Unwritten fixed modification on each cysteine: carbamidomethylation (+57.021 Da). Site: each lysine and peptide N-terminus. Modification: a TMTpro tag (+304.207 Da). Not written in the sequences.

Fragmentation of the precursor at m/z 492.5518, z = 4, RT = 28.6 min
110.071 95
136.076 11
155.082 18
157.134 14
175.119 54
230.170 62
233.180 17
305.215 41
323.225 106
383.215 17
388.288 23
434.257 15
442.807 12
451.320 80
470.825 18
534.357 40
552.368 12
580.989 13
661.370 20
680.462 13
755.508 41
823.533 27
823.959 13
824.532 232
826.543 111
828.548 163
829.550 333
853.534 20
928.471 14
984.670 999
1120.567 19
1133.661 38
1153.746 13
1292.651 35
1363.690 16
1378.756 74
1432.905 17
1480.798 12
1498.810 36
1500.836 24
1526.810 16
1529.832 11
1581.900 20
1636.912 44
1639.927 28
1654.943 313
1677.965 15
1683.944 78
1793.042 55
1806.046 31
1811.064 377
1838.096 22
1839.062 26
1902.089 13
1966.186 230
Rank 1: ELHEDKKR
ID confidence: very likely, 90%
Alternative assignments: -
Modified residues: only the fixed ones; Molecular formula: C68[13C]21H150N18[15N]6O24; Precursor error: -0.0 ppm; Intensity explained: 7%; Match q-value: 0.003; Source protein: GRIP1-associated protein 1 (Gripap1, Q9JHZ4); Protein positions: 471-478; Taxon: Rattus norvegicus; Measured neutral mass: 1966.178 Da
Fragment annotation:
110.071	immonium H
175.119	y1
305.215	whole tag
434.257	b1
928.471	b5
1793.042	b7

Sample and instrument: The sample derives from Rattus norvegicus. Experimental condition: material: hippocampus; time: young adult (8 weeks old at start); tmt mix: ethanol gavage and water gavage rats; fraction: 4. The protein sample was treated with trypsin for digestion. Acquisition instrument: Q Exactive HF.